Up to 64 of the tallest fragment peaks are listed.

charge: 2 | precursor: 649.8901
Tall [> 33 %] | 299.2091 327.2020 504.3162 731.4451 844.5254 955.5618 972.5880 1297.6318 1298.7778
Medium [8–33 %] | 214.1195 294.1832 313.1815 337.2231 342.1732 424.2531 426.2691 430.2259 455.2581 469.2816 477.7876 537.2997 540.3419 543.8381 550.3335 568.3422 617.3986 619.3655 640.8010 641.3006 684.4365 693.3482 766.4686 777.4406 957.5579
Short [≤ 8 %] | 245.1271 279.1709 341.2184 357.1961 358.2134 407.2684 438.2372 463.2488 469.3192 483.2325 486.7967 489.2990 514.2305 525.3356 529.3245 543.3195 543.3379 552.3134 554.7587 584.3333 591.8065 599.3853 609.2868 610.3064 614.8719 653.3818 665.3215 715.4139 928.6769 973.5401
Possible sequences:
1) AAAIQLNLPLFK [probable]
Precursor mass error: -7.8 ppm
Intensity explained: 58%
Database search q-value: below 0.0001
Observed mass: 1297.766 Da
Order not fixed by the main ion series: F11-K12
Peak labels: y2 294.1832, y3 407.2684, y4 504.3162, y5 617.3986, y6 731.4451, y7 844.5254, y8 972.5880, y8++ 486.7967, y9++ 543.3379, b3 214.1195, b4 327.2020, b5 455.2581, b6 568.3422, y8-NH3 955.5618, b5-NH3 438.2372, b6-H2O 550.3335, a4 299.2091, precursor 1298.7778, LNL internal 341.2184, PLF internal 358.2134, AIQL internal 426.2691

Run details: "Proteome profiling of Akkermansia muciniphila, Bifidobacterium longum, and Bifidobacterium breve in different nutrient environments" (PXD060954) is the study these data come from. Material from Akkermansia muciniphila ATCC BAA-835 was analysed. The protease here was trypsin. Acquisition instrument: timsTOF Pro.